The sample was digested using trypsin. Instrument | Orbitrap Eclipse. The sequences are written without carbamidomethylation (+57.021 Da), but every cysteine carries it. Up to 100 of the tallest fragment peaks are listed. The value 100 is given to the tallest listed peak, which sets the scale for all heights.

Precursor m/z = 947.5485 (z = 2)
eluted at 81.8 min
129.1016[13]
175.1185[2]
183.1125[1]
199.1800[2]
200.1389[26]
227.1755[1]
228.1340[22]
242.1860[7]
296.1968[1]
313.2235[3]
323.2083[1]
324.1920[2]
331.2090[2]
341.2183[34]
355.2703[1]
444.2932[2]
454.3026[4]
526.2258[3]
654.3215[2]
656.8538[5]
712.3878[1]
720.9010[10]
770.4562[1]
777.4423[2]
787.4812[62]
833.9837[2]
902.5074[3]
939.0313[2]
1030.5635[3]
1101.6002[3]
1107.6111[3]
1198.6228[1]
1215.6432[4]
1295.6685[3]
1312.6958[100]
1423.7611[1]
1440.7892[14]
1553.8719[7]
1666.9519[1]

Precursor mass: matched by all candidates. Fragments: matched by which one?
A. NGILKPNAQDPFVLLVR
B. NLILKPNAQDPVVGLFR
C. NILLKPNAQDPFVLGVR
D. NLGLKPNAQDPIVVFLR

Candidate C.

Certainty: very high, 99%
Fragment matches: 175.12: y1 +R; 331.21: y3 +GV; 444.29: y4 +L; 787.48: y7 +PFV; 902.51: y8 +D; 1030.56: y9 +Q; 1101.60: y10 +A; 1215.64: y11 +N; 1312.70: y12 +P; 656.85: y12²⁺; 1440.79: y13 +K; 720.90: y13²⁺; 1553.87: y14 +L; 777.44: y14²⁺; 1666.95: y15 +L; 833.98: y15²⁺; 228.13: b2 +NI; 341.22: b3 +L; 454.30: b4 +L; 1107.61: b10; 770.46: y7-NH3; 1198.62: y11-NH3; 1295.67: y12-NH3; 1423.76: y13-NH3; 712.39: y13-NH3²⁺; 323.21: b3-H2O; 324.19: b3-NH3; 200.14: a2; 313.22: a3; 939.03: parent-NH3²⁺; 199.18: int. IL-CO; 227.18: int. IL; 242.19: int. LK; 355.27: int. LLK; 526.23: int. PNAQD